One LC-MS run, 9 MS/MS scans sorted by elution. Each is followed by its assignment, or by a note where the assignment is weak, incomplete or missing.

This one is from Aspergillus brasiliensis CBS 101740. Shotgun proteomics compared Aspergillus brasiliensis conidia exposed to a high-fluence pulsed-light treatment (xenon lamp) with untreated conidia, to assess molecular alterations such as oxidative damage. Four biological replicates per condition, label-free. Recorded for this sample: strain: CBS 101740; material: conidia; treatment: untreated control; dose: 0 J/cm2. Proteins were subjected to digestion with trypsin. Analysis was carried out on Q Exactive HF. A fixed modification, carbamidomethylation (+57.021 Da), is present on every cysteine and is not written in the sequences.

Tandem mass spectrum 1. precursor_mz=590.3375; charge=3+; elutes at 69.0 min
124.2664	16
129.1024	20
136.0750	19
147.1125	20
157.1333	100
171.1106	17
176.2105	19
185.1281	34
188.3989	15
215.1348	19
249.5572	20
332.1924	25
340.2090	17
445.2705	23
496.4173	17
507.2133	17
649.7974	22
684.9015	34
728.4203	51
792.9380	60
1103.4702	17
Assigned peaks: y1-H2O (129.1024) | y1 (147.1125) | a2 (157.1333) | internal LG (171.1106) | b2 (185.1281) | y4 (332.1924) | y13^2+ (684.9015) | y14^2+ (728.4203) | y15^2+ (792.9380)
Putative IDs:
1. ALESPQ[Deamidated]RPFLAILGGAK, moderate, 80%
Neutral mass: 1767.991 Da

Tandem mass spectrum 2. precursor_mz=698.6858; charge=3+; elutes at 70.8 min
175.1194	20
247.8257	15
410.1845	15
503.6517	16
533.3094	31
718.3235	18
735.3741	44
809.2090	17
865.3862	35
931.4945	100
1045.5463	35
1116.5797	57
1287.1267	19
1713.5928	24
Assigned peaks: y1 (175.1194) | y5 (533.3094) | b8 (718.3235) | y6 (735.3741) | b9 (865.3862) | y8 (931.4945) | y9 (1045.5463) | y10 (1116.5797)
Putative IDs:
1. M[Oxidation]TAAVGGNFIANPVW[Oxidation]STLGR, low, 40%
Neutral mass: 2093.036 Da

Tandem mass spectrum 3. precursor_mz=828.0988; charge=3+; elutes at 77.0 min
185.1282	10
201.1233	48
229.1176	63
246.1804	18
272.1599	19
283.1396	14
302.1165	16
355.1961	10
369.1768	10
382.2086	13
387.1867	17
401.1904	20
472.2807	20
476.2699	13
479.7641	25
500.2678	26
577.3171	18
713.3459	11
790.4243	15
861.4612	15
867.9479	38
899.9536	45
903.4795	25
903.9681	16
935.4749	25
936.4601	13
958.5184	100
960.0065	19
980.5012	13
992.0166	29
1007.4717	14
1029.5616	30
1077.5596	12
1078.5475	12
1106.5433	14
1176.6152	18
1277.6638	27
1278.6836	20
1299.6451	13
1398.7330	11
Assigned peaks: no ion series assigned
Putative IDs: unassigned
Neutral mass: 2481.275 Da

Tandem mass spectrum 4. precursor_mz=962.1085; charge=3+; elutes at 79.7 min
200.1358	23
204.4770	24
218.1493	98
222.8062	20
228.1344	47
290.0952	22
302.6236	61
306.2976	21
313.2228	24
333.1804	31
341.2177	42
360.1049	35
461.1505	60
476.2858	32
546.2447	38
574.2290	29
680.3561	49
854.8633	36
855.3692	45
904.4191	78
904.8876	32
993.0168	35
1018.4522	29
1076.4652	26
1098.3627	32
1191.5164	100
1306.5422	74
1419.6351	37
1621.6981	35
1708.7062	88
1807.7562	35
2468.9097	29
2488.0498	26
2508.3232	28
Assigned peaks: y2 (218.1493) | internal SSD (290.0952) | a4 (313.2228) | y3 (333.1804) | b4 (341.2177) | internal EDD (360.1049) | internal TEDD (461.1505) | y6 (680.3561) | y16^2+ (854.8633) | y16^2+ M+1 (855.3692) | y17^2+ (904.4191) | y19^2+ (1018.4522) | y11 (1191.5164) | y12 (1306.5422) | y13 (1419.6351) | y15 (1621.6981) | y16 (1708.7062)
Putative IDs:
1. GILGYTEDDIVSSDLN[Deamidated]GDDHSSIFDAK, high, 90%
Calculated mass: 2883.2934 Da | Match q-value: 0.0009 | Protein: Glyceraldehyde-3-phosphate dehydrogenase (ASPBRDRAFT_196232, A0A1L9UKG1) | Neutral mass: 2883.304 Da | Order taken from the database: G1-G4, Y5-D8, D9-I10, S13-D14, G17-S21, S22-F24, A26-K27

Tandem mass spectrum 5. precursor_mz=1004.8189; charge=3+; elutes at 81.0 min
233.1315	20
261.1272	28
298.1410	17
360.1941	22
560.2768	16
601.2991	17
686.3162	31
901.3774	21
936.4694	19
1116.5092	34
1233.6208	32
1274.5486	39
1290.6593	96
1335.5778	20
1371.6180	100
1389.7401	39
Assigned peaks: a2 (233.1315) | b2 (261.1272) | b3 (360.1941) | y12^2+ (686.3162) | b8 (936.4694) | y9 (1116.5092) | y11 (1274.5486) | y12 (1371.6180)
Putative IDs:
1. M[Oxidation]LVDIGYKEIEVSFPSASQTDFDFTR as its M+1 isotope, low, 60%
Neutral mass: 3011.435 Da (M+1 peak)

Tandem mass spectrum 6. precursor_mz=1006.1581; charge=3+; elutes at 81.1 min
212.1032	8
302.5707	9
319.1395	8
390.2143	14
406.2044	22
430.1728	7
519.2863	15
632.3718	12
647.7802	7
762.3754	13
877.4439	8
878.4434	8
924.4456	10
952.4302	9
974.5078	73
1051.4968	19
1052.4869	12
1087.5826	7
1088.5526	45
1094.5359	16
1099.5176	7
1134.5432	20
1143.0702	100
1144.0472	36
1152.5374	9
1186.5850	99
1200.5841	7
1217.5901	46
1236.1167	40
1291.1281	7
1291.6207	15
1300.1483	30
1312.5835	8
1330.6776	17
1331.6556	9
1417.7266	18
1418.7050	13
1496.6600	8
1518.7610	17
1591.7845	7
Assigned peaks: internal NP (212.1032) | y4 (406.2044) | y5 (519.2863) | y6 (632.3718) | b12-H2O^2+ (647.7802) | y8 (877.4439) | y8 M+1 (878.4434) | b9 (952.4302) | y9 (974.5078) | b10 (1051.4968) | y10 (1088.5526) | b11-H2O (1134.5432) | b11 (1152.5374) | y11-NH3 (1200.5841) | y11 (1217.5901) | b12 (1312.5835) | y12 (1330.6776) | y13 (1417.7266) | y14 (1518.7610)
Putative IDs:
1. GTLEGHNGWVTCLATSLENPNMLLSGSR as its M+2 isotope, very high, 99%
Calculated mass: 3013.4386 Da | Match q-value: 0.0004 | Protein: Uncharacterized protein (ASPBRDRAFT_39823, A0A1L9USF9) | Neutral mass: 3015.452 Da (M+2 peak) | Order taken from the database: G1-W9, L13-A14, N21-M22, S25-R28

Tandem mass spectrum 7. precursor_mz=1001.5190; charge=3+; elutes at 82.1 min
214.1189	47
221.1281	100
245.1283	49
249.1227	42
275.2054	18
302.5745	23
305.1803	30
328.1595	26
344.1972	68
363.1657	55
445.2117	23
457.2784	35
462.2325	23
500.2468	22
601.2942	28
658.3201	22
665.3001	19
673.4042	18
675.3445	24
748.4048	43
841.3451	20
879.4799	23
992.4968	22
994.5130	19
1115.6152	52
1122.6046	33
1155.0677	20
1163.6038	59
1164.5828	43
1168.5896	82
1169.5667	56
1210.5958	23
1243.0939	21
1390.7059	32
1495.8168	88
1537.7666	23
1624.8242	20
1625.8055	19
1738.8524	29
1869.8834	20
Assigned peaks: a2 (221.1281) | b2 (249.1227) | y2 (275.2054) | internal NVN (328.1595) | internal VPF (344.1972) | b3 (363.1657) | b4-NH3 (445.2117) | internal PFVL (457.2784) | b4 (462.2325) | b6-NH3 (658.3201) | b6 (675.3445) | y20-NH3^2+ (1155.0677) | y20^2+ (1163.6038) | y12 (1390.7059) | y13 (1537.7666) | y14 (1624.8242) | y15 (1738.8524) | y16 (1869.8834)
Putative IDs:
1. TFNVNVPFVLMNSFNTDQDTQSIIKK as its M+2 isotope, high, 90%
Calculated mass: 2999.5063 Da | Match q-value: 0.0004 | Protein: UTP--glucose-1-phosphate uridylyltransferase (ASPBRDRAFT_59659, A0A1L9U4G0) | Neutral mass: 3001.535 Da (M+2 peak) | Order taken from the database: T1-F2, N5-V6, P7-L10, N15-I24

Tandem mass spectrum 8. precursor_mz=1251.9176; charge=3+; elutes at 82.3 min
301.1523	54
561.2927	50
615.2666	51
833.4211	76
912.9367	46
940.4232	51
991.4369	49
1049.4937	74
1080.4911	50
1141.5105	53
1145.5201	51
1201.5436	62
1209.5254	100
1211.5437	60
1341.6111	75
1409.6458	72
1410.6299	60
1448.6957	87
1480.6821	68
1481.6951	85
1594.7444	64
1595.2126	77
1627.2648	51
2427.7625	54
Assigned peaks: b6 (615.2666) | y7 (833.4211) | b9-H2O (940.4232) | y9 (1049.4937) | y10 (1209.5254) | y12 (1409.6458) | y13 (1480.6821) | y13 M+1 (1481.6951)
Putative IDs:
1. LGDDVDLETIAAETHGYVGSDLASLCSEAAM[Oxidation]QQIR as its M+2 isotope, low, 60%
Neutral mass: 3752.731 Da (M+2 peak)

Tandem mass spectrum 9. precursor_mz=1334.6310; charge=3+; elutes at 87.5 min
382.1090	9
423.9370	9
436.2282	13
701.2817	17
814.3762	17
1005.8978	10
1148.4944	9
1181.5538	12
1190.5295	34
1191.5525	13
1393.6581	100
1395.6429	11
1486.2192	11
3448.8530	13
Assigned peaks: y3 (436.2282) | b6 (701.2817) | b7 (814.3762) | b20-NH3^2+ (1181.5538) | b10 (1190.5295) | y12 (1393.6581)
Putative IDs:
1. DFSVHDIVNYPIEFTWEQSADIPDEDTSLTVFNR as its M+2 isotope, low, 60%
Neutral mass: 4000.871 Da (M+2 peak)